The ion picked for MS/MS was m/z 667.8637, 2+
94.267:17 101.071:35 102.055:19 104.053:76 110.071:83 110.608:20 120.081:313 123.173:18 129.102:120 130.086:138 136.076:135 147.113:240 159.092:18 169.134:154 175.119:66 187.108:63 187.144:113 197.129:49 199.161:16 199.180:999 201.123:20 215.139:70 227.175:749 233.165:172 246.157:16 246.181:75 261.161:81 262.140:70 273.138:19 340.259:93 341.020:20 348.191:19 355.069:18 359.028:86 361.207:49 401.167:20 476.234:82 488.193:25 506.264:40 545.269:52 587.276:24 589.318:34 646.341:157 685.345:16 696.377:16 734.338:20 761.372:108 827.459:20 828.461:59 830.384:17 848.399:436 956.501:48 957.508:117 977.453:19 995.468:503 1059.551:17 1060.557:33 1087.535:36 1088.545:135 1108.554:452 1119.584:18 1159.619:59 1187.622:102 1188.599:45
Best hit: LIIFSDGLDVDK - 99%
Mods: none; Chemical formula: C61H99N13O20; Theoretical neutral mass: 1333.7129 Da; Share of listed intensity explained: 71%; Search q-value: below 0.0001; Organism: Paracoccus denitrificans
Explained peaks:
94.267 17 none
101.071 35 none
102.055 19 none
104.053 76 none
110.071 83 none
110.608 20 none
120.081 313 F immonium
123.173 18 none
129.102 120 y1-H2O
130.086 138 y1-NH3
136.076 135 none
147.113 240 y1
159.092 18 none
169.134 154 none
175.119 66 none
187.108 63 none
187.144 113 none
197.129 49 none
199.161 16 none
199.180 999 a2
201.123 20 none
215.139 70 none
227.175 749 b2
233.165 172 int(IF-CO)
246.157 16 none
246.181 75 none
261.161 81 int(IF)
262.140 70 y2
273.138 19 none
340.259 93 b3
341.020 20 none
348.191 19 int(IFS)
355.069 18 none
359.028 86 none
361.207 49 y3
401.167 20 int(DGLD)
476.234 82 y4
488.193 25 none
506.264 40 none
545.269 52 none
587.276 24 none
589.318 34 y5
646.341 157 y6
685.345 16 none
696.377 16 none
734.338 20 none
761.372 108 y7
827.459 20 none
828.461 59 none
830.384 17 y8-H2O
848.399 436 y8
956.501 48 b9-H2O
957.508 117 none
977.453 19 y9-H2O
995.468 503 y9
1059.551 17 none
1060.557 33 none
1087.535 36 none
1088.545 135 none
1108.554 452 y10
1119.584 18 none
1159.619 59 none
1187.622 102 none
1188.599 45 none

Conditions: The sample analysed here came from Paracoccus denitrificans SD1. Sample conditions: material: cells. Digest: trypsin. Spectra from Orbitrap Exploris 480, fragmentation method HCD.